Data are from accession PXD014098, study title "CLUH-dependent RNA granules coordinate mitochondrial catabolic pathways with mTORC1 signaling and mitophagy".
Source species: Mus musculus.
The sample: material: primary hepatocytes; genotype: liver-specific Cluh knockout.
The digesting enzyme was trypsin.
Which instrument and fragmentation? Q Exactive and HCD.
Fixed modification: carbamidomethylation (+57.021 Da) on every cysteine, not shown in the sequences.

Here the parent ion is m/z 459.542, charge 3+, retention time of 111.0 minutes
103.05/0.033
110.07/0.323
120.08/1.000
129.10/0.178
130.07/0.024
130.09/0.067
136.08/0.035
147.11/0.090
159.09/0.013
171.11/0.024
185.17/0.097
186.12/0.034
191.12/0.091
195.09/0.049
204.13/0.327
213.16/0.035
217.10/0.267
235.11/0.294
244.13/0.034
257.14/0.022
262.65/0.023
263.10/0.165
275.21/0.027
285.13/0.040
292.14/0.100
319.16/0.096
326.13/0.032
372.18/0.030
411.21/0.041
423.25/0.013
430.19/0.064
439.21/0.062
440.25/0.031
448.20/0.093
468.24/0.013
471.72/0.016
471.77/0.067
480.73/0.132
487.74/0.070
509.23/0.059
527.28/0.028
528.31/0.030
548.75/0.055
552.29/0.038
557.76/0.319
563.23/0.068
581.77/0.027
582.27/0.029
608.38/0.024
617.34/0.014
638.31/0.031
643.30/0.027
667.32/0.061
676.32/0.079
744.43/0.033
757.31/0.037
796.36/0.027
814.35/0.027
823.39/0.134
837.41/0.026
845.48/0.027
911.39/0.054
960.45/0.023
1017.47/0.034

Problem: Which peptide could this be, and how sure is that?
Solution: FDPGHFLDEN[Deamidated]GK
Conf.: 99%

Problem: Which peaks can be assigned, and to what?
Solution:
  147.11 y1
  204.13 y2
  319.16 y3
  448.20 y4
  563.23 y5
  676.32 y6
  823.39 y7
  960.45 y8
  480.73 y8 2+
  1017.47 y9
  509.23 y9 2+
  557.76 y10 2+
  372.18 y10 3+
  263.10 b2
  129.10 y1-H2O
  130.09 y1-NH3
  186.12 y2-H2O
  430.19 y4-H2O
  471.72 y8-H2O 2+
  548.75 y10-H2O 2+
  235.11 a2
  195.09 internal GH
  257.14 internal HF-CO
  285.13 internal HF
  292.14 internal PGH
  439.21 internal PGHF
  552.29 internal PGHFL
  667.32 internal PGHFLD
  110.07 imm. H
  120.08 imm. F